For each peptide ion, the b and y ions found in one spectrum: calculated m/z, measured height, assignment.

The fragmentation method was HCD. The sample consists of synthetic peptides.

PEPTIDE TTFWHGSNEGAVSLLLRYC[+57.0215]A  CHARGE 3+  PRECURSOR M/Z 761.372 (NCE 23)
1487.69 = 3 "b14"
1374.61 = 6 "b13"
1287.58 = 12 "b12"
1222.66 = 2 "y11"
1188.51 = 53 "b11"
1165.64 = 3 "y10"
1117.47 = 7 "b10"
1097.03 = 5 "b19²⁺"
1094.60 = 14 "y9"
1060.45 = 9 "b9"
1040.51 = 3 "y18²⁺"
1017.02 = 29 "b18²⁺"
995.53 = 79 "y8"
935.48 = 51 "b17²⁺"
931.41 = 3 "b8"
908.50 = 34 "y7"
817.36 = 3 "b7"
800.89 = 7 "b15²⁺"
795.42 = 84 "y6"
744.35 = 10 "b14²⁺"
730.33 = 3 "b6"
687.81 = 22 "b13²⁺"
682.33 = 100 "y5"
673.31 = 3 "b5"
644.29 = 17 "b12²⁺"
594.76 = 31 "b11²⁺"
569.25 = 48 "y4"
559.24 = 16 "b10²⁺"
547.80 = 3 "y9²⁺"
530.73 = 3 "b9²⁺"
498.27 = 3 "y8²⁺"
454.75 = 5 "y7²⁺"
413.15 = 18 "y3"
398.21 = 7 "y6²⁺"
250.09 = 25 "y2"
203.10 = 10 "b2"

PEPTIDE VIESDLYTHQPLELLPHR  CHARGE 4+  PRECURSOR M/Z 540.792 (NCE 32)
1186.57 = 3 "b10"
1102.64 = 3 "y9"
974.58 = 17 "y8"
909.98 = 8 "y15²⁺"
877.53 = 3 "y7"
866.46 = 7 "y14²⁺"
808.95 = 4 "y13²⁺"
764.44 = 23 "y6"
763.38 = 3 "b13²⁺"
752.41 = 10 "y12²⁺"
670.88 = 6 "y11²⁺"
642.32 = 4 "b11²⁺"
635.40 = 19 "y5"
620.35 = 7 "y10²⁺"
606.99 = 1 "y15³⁺"
593.79 = 4 "b10²⁺"
544.26 = 4 "b5"
522.31 = 20 "y4"
487.79 = 3 "y8²⁺"
409.23 = 100 "y3"
382.72 = 1 "y6²⁺"
342.20 = 3 "b3"
318.20 = 2 "y5²⁺"
312.18 = 5 "y2"
261.66 = 3 "y4²⁺"
213.16 = 28 "b2"
205.12 = 14 "y3²⁺"
175.12 = 14 "y1"

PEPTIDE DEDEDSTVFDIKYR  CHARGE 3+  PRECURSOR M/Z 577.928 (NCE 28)
1243.63 = 3 "y10"
1128.60 = 3 "y9"
1041.57 = 6 "y8"
940.53 = 13 "y7"
891.32 = 1 "b8"
841.46 = 36 "y6"
808.88 = 1 "y13²⁺"
744.35 = 100 "y12²⁺"
694.39 = 17 "y5"
686.84 = 28 "y11²⁺"
622.32 = 46 "y10²⁺"
604.17 = 1 "b5"
579.36 = 14 "y4"
564.81 = 33 "y9²⁺"
521.29 = 13 "y8²⁺"
489.15 = 2 "b4"
470.77 = 10 "y7²⁺"
466.28 = 11 "y3"
421.23 = 16 "y6²⁺"
360.10 = 27 "b3"
347.70 = 3 "y5²⁺"
338.18 = 9 "y2"
290.18 = 5 "y4²⁺"
245.08 = 69 "b2"
175.12 = 5 "y1"

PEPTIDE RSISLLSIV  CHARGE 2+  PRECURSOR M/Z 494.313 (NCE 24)
870.54 = 38 "b8"
757.46 = 100 "b7"
670.42 = 22 "b6"
379.23 = 23 "b7²⁺"
231.17 = 26 "y2"
118.09 = 25 "y1"

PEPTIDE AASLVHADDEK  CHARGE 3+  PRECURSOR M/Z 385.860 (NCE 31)
1013.49 = 2 "y9"
926.46 = 4 "y8"
813.37 = 41 "y7"
714.31 = 100 "y6"
579.32 = 3 "b6"
577.25 = 73 "y5"
542.77 = 6 "y10²⁺"
507.25 = 15 "y9²⁺"
506.21 = 28 "y4"
463.73 = 5 "y8²⁺"
407.19 = 25 "y7²⁺"
391.18 = 17 "y3"
357.66 = 53 "y6²⁺"
276.16 = 70 "y2"
230.11 = 3 "b3"
147.11 = 41 "y1"
143.08 = 48 "b2"

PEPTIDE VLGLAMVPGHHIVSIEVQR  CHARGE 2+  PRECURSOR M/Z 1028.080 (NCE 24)
1601.86 = 5 "y14"
1470.82 = 8 "y13"
1371.75 = 100 "y12"
1324.76 = 5 "b13"
1217.67 = 5 "y10"
1112.60 = 6 "b11"
1080.62 = 9 "y9"
975.54 = 4 "b10"
943.56 = 6 "y8"
836.95 = 9 "y15²⁺"
830.47 = 6 "y7"
801.43 = 4 "y14²⁺"
735.91 = 13 "y13²⁺"
731.40 = 6 "y6"
686.38 = 33 "y12²⁺"
684.41 = 30 "b7"
585.34 = 23 "b6"
531.29 = 6 "y4"
454.30 = 5 "b5"
402.25 = 8 "y3"
383.27 = 6 "b4"
270.18 = 5 "b3"
175.12 = 9 "y1"

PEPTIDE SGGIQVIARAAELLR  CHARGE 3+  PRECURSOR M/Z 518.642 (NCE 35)
953.55 = 1 "b10"
882.52 = 2 "b9"
733.94 = 14 "y14²⁺"
705.43 = 24 "y13²⁺"
676.92 = 8 "y12²⁺"
672.40 = 2 "y6"
655.38 = 1 "b7"
620.38 = 100 "y11²⁺"
601.37 = 1 "y5"
556.35 = 39 "y10²⁺"
542.29 = 1 "b6"
530.33 = 2 "y4"
506.82 = 22 "y9²⁺"
477.28 = 1 "b10²⁺"
450.27 = 8 "y8²⁺"
443.22 = 1 "b5"
441.76 = 1 "b9²⁺"
414.76 = 2 "y7²⁺"
401.29 = 4 "y3"
315.17 = 4 "b4"
288.20 = 1 "y2"
202.08 = 12 "b3"
201.15 = 1 "y3²⁺"
175.12 = 6 "y1"
145.06 = 8 "b2"

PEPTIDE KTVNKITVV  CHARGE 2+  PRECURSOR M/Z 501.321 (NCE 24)
884.56 = 10 "b8"
873.54 = 47 "y8"
785.49 = 24 "b7"
772.49 = 22 "y7"
684.44 = 22 "b6"
673.42 = 11 "y6"
571.36 = 9 "b5"
559.38 = 3 "y5"
442.78 = 100 "b8²⁺"
393.25 = 7 "b7²⁺"
329.22 = 9 "b3"
318.20 = 6 "y3"
230.15 = 8 "b2"
217.15 = 19 "y2"
118.09 = 8 "y1"

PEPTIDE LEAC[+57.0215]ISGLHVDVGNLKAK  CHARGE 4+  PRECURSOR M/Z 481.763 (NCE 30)
1080.62 = 3 "y10"
943.56 = 12 "y9"
844.49 = 16 "y8"
805.94 = 11 "y15²⁺"
725.92 = 77 "y14²⁺"
669.38 = 100 "y13²⁺"
630.39 = 11 "y6"
625.86 = 18 "y12²⁺"
597.35 = 4 "y11²⁺"
573.37 = 3 "y5"
561.31 = 3 "y16³⁺"
540.81 = 25 "y10²⁺"
537.63 = 18 "y15³⁺"
474.20 = 2 "b4"
472.28 = 2 "y9²⁺"
459.33 = 5 "y4"
446.59 = 10 "y13³⁺"
365.23 = 5 "y7²⁺"
360.88 = 4 "y10³⁺"
346.24 = 9 "y3"
315.70 = 3 "y6²⁺"
314.17 = 7 "b3"
287.19 = 1 "y5²⁺"
243.13 = 55 "b2"
218.15 = 14 "y2"
147.11 = 7 "y1"

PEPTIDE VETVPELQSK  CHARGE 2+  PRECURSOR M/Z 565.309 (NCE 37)
901.50 = 11 "y8"
800.45 = 8 "y7"
701.38 = 100 "y6"
604.33 = 10 "y5"
475.29 = 24 "y4"
362.20 = 16 "y3"
351.20 = 17 "y6²⁺"
330.17 = 29 "b3"
234.14 = 11 "y2"
229.12 = 54 "b2"
147.11 = 26 "y1"

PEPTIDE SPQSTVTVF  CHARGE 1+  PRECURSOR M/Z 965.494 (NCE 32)
800.41 = 6 "b8"
701.35 = 18 "b7"
600.30 = 21 "b6"
501.23 = 38 "b5"
400.18 = 48 "b4"
313.15 = 100 "b3"
265.15 = 5 "y2"
185.09 = 24 "b2"
166.09 = 2 "y1"

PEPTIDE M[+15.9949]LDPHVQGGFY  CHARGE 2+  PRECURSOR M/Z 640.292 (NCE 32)
1098.50 = 17 "b10"
1019.46 = 5 "y9"
951.44 = 44 "b9"
904.43 = 29 "y8"
894.41 = 7 "b8"
837.39 = 10 "b7"
807.38 = 5 "y7"
709.33 = 13 "b6"
610.27 = 16 "b5"
476.22 = 10 "b9²⁺"
419.20 = 5 "b7²⁺"
376.15 = 16 "b3"
329.15 = 23 "y2"
261.13 = 17 "b2"
182.08 = 100 "y1"

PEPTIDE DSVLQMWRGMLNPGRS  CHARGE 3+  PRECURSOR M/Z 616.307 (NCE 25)
1204.56 = 2 "b10"
1073.52 = 2 "b9"
1016.50 = 1 "b8"
871.43 = 2 "b15²⁺"
866.44 = 1 "y15²⁺"
831.41 = 6 "y8"
822.93 = 19 "y14²⁺"
774.39 = 16 "y7"
773.39 = 100 "y13²⁺"
764.87 = 3 "b13²⁺"
716.85 = 90 "y12²⁺"
716.35 = 1 "b12²⁺"
674.32 = 2 "b6"
659.33 = 1 "b11²⁺"
652.82 = 49 "y11²⁺"
643.35 = 8 "y6"
602.78 = 2 "b10²⁺"
587.30 = 27 "y10²⁺"
543.28 = 5 "b5"
537.26 = 3 "b9²⁺"
530.27 = 12 "y5"
508.75 = 2 "b8²⁺"
494.26 = 8 "y9²⁺"
416.23 = 13 "y4"
415.22 = 11 "b4"
322.18 = 1 "y6²⁺"
302.13 = 19 "b3"
265.64 = 1 "y5²⁺"
208.62 = 2 "y4²⁺"
203.07 = 10 "b2"
106.05 = 2 "y1"